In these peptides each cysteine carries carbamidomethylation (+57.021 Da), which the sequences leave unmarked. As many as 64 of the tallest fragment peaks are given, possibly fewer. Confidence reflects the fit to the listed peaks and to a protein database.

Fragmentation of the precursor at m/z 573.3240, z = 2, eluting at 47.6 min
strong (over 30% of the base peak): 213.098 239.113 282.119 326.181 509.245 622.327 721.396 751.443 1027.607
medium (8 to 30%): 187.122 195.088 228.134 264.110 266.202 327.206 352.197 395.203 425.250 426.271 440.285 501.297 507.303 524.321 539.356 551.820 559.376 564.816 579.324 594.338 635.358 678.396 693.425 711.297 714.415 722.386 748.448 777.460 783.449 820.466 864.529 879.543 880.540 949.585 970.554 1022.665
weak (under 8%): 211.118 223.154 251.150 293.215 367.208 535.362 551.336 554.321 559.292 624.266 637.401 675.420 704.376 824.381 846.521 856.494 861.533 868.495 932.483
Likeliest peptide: [Carbamyl]-THINIVVIGH
Probability correct: 99%
Share of listed intensity explained: 59%; Precursor neutral mass: 1144.633 Da; Order not fixed by the main ion series: G9-H10
Marked peaks: y2-18 = 195.088; y2 = 213.098; HI-28 internal = 223.154; IN internal = 228.134; HI internal = 251.150; b2-18 = 264.110; b2 = 282.119; y3 = 326.181; b6-18^2 = 352.197; a3 = 367.208; b3 = 395.203; y4 = 425.250; NIVV internal = 426.271; INIV internal = 440.285; y9^2 = 501.297; b4 = 509.245; y5 = 524.321; precursor-17^2 = 564.816; a5 = 594.338; b5 = 622.327; y6 = 637.401; b6-17 = 704.376; b6 = 721.396; y7 = 751.443; b7 = 820.466; y8 = 864.529

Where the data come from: The sample was taken from Homo sapiens. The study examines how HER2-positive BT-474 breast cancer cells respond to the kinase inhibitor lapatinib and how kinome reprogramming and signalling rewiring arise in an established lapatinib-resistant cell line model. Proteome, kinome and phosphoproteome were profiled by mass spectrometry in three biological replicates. Recorded for this sample: strain: BT-474; material: cultured breast cancer cells; extract: full proteome, hydrophilic strong anion exchange fractionation; fraction: 6. Fragmentation = HCD.